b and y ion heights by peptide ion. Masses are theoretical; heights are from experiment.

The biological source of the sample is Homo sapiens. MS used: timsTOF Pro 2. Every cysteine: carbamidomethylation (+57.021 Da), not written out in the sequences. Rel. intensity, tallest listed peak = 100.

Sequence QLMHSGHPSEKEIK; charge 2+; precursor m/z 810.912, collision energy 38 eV
1379.674 <100%> = y12,
830.462 <89%> = y7,
517.334 <86%> = y4,
791.362 <57%> = b7,
646.377 <49%> = y5,
373.190 <43%> = b3,
597.281 <39%> = b5,
654.303 <28%> = b6,
389.239 <24%> = y3,
1248.633 <24%> = y11

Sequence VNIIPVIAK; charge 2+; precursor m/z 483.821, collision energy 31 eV
527.355 <100%> = y5,
214.119 <48%> = b2,
640.439 <48%> = y6,
327.203 <38%> = b3,
753.523 <35%> = y7,
430.302 <29%> = y4,
331.234 <22%> = y3,
867.566 <17%> = y8,
218.150 <15%> = y2

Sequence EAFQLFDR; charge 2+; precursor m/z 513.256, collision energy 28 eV
550.298 <100%> = y4,
678.357 <60%> = y5,
437.214 <54%> = y3,
825.425 <19%> = y6,
290.146 <13%> = y2,
589.298 <6%> = b5,
348.155 <6%> = b3,
736.366 <5%> = b6,
896.462 <3%> = y7,
476.214 <1%> = b4

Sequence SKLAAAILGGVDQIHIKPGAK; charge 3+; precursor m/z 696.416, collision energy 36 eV
660.375 <100%> = y13^2,
750.462 <67%> = y7,
773.459 <56%> = y15^2,
936.557 <55%> = y19^2,
553.819 <52%> = y10^2,
808.978 <50%> = y16^2,
375.735 <48%> = y7^2,
329.218 <45%> = b3,
613.403 <44%> = y6,
542.330 <41%> = b6,
603.354 <41%> = y11^2,
655.414 <39%> = b7,
1096.636 <38%> = b12,
471.293 <36%> = b5,
500.319 <36%> = y5,
372.224 <33%> = y4,
1337.779 <31%> = b14,
716.917 <29%> = y14^2,
496.306 <28%> = y9^2,
216.134 <27%> = b2,
794.464 <23%> = b16^2,
1319.743 <23%> = y13,
1432.827 <20%> = y14,
768.498 <19%> = b8,
1262.722 <18%> = y12,
432.277 <17%> = y8^2,
991.605 <17%> = y9,
1106.632 <17%> = y10,
631.864 <9%> = y12^2,
844.496 <9%> = y17^2,
880.015 <9%> = y18^2,
981.609 <9%> = b11,
328.211 <8%> = b7^2,
400.255 <8%> = b4,
1205.700 <8%> = y11,
1224.695 <8%> = b13

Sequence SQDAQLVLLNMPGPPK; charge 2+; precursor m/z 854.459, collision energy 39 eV
740.376 <100%> = y7,
398.240 <95%> = y4,
331.125 <83%> = b3,
626.333 <71%> = y6,
1306.755 <70%> = y12,
966.544 <67%> = y9,
1065.613 <66%> = y10,
1178.697 <63%> = y11,
853.460 <61%> = y8,
402.162 <54%> = b4,
968.541 <54%> = b9,
530.221 <50%> = b5,
1377.792 <43%> = y13,
643.305 <41%> = b6,
742.373 <40%> = b7,
495.293 <37%> = y5,
855.457 <30%> = b8,
1213.625 <24%> = b11,
341.218 <12%> = y3,
1492.819 <12%> = y14

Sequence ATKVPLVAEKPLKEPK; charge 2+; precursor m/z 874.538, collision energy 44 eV
400.255 <100%> = b4,
1348.820 <68%> = y12,
301.187 <40%> = b3,
244.166 <36%> = y2,
709.461 <33%> = b7,
373.208 <32%> = y3,
711.440 <31%> = y6,
1375.867 <25%> = b13,
1504.910 <24%> = b14,
501.303 <22%> = y4,
1037.635 <18%> = b10,
1138.683 <18%> = y10,
839.535 <13%> = y7,
497.308 <12%> = b5,
610.392 <12%> = b6,
968.578 <12%> = y8,
1039.615 <11%> = y9,
614.387 <10%> = y5,
1247.772 <10%> = b12,
780.498 <5%> = b8,
1251.767 <5%> = y11

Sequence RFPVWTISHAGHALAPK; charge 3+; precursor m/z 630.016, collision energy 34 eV
428.287 <100%> = y4,
987.541 <98%> = b8,
598.322 <96%> = b10^2,
626.833 <78%> = b11^2,
787.425 <76%> = b6,
787.423 <53%> = b14^2,
315.203 <43%> = y3,
693.404 <29%> = y7

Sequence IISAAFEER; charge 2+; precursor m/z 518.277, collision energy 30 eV
809.379 <100%> = y7,
580.273 <90%> = y4,
722.347 <54%> = y6,
922.463 <41%> = y8,
651.310 <12%> = y5

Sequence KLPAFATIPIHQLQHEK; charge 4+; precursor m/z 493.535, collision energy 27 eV
557.345 <100%> = b5,
919.474 <93%> = y7,
654.357 <86%> = y5,
460.241 <84%> = y7^2,
628.382 <84%> = b6,
565.309 <64%> = y9^2,
516.783 <55%> = y8^2,
413.214 <21%> = y3,
1129.611 <21%> = y9,
410.276 <20%> = b4

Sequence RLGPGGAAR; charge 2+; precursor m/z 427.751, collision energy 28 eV
538.310 <100%> = b6,
680.384 <85%> = b8,
528.289 <66%> = y6,
698.394 <61%> = y8,
585.310 <40%> = y7,
609.347 <34%> = b7,
327.214 <23%> = b3

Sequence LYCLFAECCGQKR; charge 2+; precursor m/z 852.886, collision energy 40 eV
1155.503 <100%> = y9,
437.185 <69%> = b3,
550.269 <68%> = b4,
1008.435 <62%> = y8,
697.338 <55%> = b5,
431.272 <51%> = y3,
1268.587 <50%> = y10,
648.325 <37%> = y5,
937.398 <32%> = y7,
1428.618 <19%> = y11,
808.355 <13%> = y6

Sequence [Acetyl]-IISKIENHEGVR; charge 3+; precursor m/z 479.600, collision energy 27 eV
460.251 <100%> = y4,
584.807 <92%> = y10^2,
840.396 <91%> = y7,
641.349 <76%> = y11^2,
299.159 <70%> = y5^2,
541.291 <63%> = y9^2,
331.209 <51%> = y3,
711.353 <42%> = y6,
597.310 <40%> = y5,
953.480 <33%> = y8,
477.244 <29%> = y8^2

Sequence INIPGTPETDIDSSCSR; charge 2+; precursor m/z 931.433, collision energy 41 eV
1266.527 <100%> = y11,
596.340 <59%> = b6,
228.134 <53%> = b2,
1424.596 <32%> = y13,
1040.431 <30%> = y9,
341.218 <15%> = b3,
711.273 <14%> = y6,
824.357 <14%> = y7,
1521.649 <14%> = y14